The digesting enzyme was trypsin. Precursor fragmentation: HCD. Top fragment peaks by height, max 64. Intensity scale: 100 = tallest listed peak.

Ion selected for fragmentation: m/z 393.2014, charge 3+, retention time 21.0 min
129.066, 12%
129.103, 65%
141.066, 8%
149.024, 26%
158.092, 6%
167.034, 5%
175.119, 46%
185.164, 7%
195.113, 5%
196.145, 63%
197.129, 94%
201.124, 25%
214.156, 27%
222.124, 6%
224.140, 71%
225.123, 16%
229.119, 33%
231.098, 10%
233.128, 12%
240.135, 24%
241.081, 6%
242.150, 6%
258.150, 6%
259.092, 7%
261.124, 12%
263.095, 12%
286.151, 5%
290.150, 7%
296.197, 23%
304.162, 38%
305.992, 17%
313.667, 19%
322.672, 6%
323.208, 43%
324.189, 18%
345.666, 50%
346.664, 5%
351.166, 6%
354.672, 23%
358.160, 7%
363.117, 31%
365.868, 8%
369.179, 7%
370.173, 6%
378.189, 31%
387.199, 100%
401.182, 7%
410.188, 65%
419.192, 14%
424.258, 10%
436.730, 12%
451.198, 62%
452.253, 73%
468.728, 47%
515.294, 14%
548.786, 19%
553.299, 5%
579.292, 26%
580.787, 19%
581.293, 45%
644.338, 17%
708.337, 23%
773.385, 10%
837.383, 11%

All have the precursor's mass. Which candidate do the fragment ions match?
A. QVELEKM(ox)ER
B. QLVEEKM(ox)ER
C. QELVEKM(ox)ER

Candidate B. Looking at matched b and y ions, we get 7 for A, 11 for B and 7 for C.

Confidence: 99%
Assigned peaks: 387.20 [precursor-H2O+++], 452.25 [b4-H2O], 224.14 [b2-H2O], 410.19 [y6-H2O++], 451.20 [y3], 345.67 [y5-H2O++], 468.73 [y7++], 175.12 [y1], 581.29 [b5-H2O], 323.21 [b3-H2O], 304.16 [y2], 229.12 [int VE], 214.16 [a2], 579.29 [y4], 201.12 [int VE-CO], 354.67 [y5++], 708.34 [y5], 324.19 [b3-NH3], 644.34 [y5-CH4SO], 225.12 [b2-NH3], 419.19 [y6++], 515.29 [y4-CH4SO], 436.73 [y7-CH4SO++], 837.38 [y6], 231.10 [int EE-CO], 773.39 [y6-CH4SO], 358.16 [int VEE], 259.09 [int EE], 290.15 [y4++], 322.67 [y5-CH4SO++], 258.15 [y4-CH4SO++], 241.08 [int EE-H2O], 158.09 [y1-NH3], 242.15 [b2], 286.15 [y2-H2O]